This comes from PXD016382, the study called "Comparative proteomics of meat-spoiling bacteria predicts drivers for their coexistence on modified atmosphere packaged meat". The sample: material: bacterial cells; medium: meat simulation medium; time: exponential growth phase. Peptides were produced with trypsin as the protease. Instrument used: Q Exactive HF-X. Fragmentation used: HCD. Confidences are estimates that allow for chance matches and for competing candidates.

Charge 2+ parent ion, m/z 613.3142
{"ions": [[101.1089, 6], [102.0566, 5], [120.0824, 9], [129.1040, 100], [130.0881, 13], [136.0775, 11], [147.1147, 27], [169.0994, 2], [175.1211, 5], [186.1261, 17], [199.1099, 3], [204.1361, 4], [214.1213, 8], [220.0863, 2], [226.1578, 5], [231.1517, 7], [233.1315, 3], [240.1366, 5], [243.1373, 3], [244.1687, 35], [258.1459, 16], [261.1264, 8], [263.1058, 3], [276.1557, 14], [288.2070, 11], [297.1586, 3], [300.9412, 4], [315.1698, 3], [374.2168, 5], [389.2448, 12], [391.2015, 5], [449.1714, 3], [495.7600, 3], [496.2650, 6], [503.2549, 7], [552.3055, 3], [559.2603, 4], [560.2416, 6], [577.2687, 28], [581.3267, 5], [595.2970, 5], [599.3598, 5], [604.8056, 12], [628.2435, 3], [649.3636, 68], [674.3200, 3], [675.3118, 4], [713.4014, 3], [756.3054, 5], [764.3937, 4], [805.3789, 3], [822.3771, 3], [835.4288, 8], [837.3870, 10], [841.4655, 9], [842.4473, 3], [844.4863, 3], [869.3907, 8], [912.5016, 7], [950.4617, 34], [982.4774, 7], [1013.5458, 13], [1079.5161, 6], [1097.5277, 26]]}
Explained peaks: {"y1-H2O": 129.1040, "y5": 649.3636, "b8": 950.4617, "b5": 577.2687, "y1": 147.1147, "y9": 1097.5277, "y2-H2O": 258.1459, "y2": 276.1557, "y1-NH3": 130.0881, "precursor-NH3(2+)": 604.8056, "y3": 389.2448, "Y immonium": 136.0775, "b7": 837.3870, "F immonium": 120.0824, "y7": 835.4288, "int PY": 261.1264, "int PYLE": 503.2549, "b5-NH3": 560.2416, "a1": 101.1089, "b9": 1079.5161, "E immonium": 102.0566, "b3": 391.2015, "b5-H2O": 559.2603, "y6": 764.3937, "int FDAD": 449.1714, "int PY-CO": 233.1315, "int LE": 243.1373, "int FD": 263.1058, "b6": 674.3200, "y4": 552.3055}
Proposed sequence: KFDADPYLEK (almost certain)
Monoisotopic mass: 1224.6027 Da | Precursor mass error: +9.1 ppm | Share of listed intensity explained: 68% | Bond coverage: 8 of 9 | Neutral mass: 1224.614 Da | Order taken from the database: F2-D3